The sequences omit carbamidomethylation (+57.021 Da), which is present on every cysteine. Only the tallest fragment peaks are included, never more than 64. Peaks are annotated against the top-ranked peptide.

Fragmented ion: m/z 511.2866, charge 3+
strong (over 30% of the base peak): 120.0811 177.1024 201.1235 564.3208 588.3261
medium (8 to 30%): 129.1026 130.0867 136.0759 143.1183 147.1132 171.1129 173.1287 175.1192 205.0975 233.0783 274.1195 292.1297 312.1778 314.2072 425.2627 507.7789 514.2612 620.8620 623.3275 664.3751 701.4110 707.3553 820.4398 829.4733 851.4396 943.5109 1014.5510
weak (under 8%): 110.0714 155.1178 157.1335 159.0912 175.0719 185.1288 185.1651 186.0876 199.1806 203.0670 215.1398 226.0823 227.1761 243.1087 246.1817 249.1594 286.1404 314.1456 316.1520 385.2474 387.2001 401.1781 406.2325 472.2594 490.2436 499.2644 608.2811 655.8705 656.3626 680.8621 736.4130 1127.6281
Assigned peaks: 110.0714 [H immonium], 120.0811 [F immonium], 136.0759 [Y immonium], 157.1335 [int. LA-CO], 173.1287 [int. SL-CO], 175.1192 [y1], 177.1024 [a2], 185.1288 [int. LA], 186.0876 [int. AN], 199.1806 [int. LL-CO], 201.1235 [int. SL], 205.0975 [b2], 227.1761 [int. LL], 243.1087 [int. NQ], 274.1195 [b3-H2O], 292.1297 [b3], 312.1778 [y2], 314.1456 [int. ANQ], 314.2072 [int. SLL], 385.2474 [int. SLLA], 387.2001 [b4-H2O], 425.2627 [y3], 472.2594 [y7 2+], 499.2644 [y8-NH3 2+], 507.7789 [y8 2+], 564.3208 [y9 2+], 588.3261 [y4], 620.8620 [y10 2+], 655.8705 [y11-NH3 2+], 664.3751 [y11 2+], 701.4110 [y5], 829.4733 [y6], 943.5109 [y7], 1014.5510 [y8], 1127.6281 [y9]
Putative peptide: GFSLLANQLYLHR
Match probability: 0.99
Modifications: none; Formula: C71H110N20O18; Calculated monoisotopic mass: 1530.8307 Da; Precursor mass error: +4.7 ppm; Backbone bonds with an ion: 11 of 12; Taxon: Homo sapiens; Order not shown by the fragments: G1-F2

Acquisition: The sample analysed here came from Homo sapiens. The sample: material: glioblastoma cell line cells. The fragmentation method was HCD.